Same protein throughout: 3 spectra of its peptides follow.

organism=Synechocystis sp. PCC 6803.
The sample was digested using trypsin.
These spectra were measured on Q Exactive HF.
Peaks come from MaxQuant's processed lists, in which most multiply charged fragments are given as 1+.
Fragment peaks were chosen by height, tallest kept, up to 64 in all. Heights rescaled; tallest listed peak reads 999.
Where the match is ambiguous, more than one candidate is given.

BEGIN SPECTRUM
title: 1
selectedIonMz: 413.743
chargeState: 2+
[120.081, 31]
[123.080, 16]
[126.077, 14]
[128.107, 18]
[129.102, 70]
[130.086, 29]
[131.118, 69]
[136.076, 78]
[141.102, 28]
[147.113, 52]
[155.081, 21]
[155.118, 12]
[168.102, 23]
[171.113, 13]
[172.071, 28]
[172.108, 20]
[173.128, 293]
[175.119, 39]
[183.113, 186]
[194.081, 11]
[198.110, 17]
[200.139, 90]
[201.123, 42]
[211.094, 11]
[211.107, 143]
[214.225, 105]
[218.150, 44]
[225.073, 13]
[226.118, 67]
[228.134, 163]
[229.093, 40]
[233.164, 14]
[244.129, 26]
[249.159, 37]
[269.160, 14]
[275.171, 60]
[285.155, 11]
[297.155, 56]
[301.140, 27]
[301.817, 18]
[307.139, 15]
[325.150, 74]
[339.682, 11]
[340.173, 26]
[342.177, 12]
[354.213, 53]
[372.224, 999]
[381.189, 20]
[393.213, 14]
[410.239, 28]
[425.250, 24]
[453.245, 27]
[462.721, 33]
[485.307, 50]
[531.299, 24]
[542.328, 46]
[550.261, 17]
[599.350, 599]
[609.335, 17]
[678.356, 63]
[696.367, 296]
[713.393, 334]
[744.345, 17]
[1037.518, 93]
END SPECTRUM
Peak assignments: 147.113 is y1, 218.150 is y2, 275.171 is y3, 372.224 is y4, 485.307 is y5, 542.328 is y6, 599.350 is y7, 713.393 is y8, 228.134 is b2, 285.155 is b3, 342.177 is b4, 609.335 is b7, 129.102 is y1-H2O, 130.086 is y1-NH3, 201.123 is y2-NH3, 354.213 is y4-H2O, 696.367 is y8-NH3, 211.107 is b2-NH3, 325.150 is b4-NH3, 200.139 is a2, 155.081 is int. PG, 171.113 is int. GL, 172.071 is int. NG, 226.118 is int. PGA, 229.093 is int. NGG
Candidate peptides: {"LNGGLPGAK": "secure, 99%"}

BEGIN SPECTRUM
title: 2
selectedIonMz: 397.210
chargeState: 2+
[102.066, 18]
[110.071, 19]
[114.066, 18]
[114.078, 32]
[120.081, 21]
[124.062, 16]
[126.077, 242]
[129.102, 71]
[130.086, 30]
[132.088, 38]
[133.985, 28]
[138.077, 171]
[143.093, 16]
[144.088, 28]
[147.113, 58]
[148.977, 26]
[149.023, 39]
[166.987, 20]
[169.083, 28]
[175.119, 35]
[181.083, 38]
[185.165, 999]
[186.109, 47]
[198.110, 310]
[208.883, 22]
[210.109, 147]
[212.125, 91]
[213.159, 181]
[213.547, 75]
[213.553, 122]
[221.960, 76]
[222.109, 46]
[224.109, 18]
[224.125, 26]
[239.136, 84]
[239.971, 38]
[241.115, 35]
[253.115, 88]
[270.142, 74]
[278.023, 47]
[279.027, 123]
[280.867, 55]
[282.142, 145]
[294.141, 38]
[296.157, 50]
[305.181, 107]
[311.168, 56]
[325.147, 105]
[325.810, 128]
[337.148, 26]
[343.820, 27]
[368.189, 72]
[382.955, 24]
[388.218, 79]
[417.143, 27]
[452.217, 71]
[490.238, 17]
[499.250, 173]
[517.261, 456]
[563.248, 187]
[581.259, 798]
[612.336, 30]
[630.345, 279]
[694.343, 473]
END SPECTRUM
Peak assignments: 147.113 is y1, 305.181 is y3, 452.217 is y4, 581.259 is y5, 694.343 is y6, 213.159 is b2, 129.102 is y1-H2O, 130.086 is y1-NH3, 388.218 is y4-CH4SO, 517.261 is y5-CH4SO, 563.248 is y5-H2O, 630.345 is y6-CH4SO, 185.165 is a2
Candidate peptides: {"VIEM[Oxidation]GTK": "secure, 99%"}

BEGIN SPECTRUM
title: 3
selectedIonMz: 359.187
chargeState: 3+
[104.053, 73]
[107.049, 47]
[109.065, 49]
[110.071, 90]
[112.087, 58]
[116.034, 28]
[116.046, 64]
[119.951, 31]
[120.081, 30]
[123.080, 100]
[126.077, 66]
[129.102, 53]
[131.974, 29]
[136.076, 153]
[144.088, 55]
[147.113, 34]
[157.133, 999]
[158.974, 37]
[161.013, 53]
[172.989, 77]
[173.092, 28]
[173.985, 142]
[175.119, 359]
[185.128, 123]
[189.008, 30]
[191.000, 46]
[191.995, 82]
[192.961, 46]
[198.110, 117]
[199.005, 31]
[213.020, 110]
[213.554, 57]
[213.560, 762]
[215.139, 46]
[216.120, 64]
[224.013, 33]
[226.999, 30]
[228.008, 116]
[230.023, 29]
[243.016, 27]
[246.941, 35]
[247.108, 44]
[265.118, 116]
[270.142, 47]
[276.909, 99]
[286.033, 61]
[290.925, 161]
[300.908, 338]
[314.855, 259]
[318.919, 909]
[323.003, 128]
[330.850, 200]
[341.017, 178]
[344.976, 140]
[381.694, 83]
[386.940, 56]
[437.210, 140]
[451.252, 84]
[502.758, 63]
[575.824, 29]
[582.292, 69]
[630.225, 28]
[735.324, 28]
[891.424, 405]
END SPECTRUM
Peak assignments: 175.119 is y1, 381.694 is y5++, 891.424 is y6, 502.758 is y7++, 185.128 is b2, 451.252 is y3-NH3, 582.292 is y4-NH3, 437.210 is y6-H2O++, 157.133 is a2, 104.053 is Imm-M, 110.071 is Imm-H, 112.087 is Imm-R-NH3, 136.076 is Imm-Y
Candidate peptides: {"AIEYMHRR": "probable, 95%"}

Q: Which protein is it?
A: Phycobiliprotein ApcE (apcE, Q55544).

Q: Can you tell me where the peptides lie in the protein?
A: LNGGLPGAK (515-523), AIEYMHRR (601-608), VIEMGTK (800-806).

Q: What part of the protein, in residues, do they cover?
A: Together they cover 24 out of 896 residues (3%).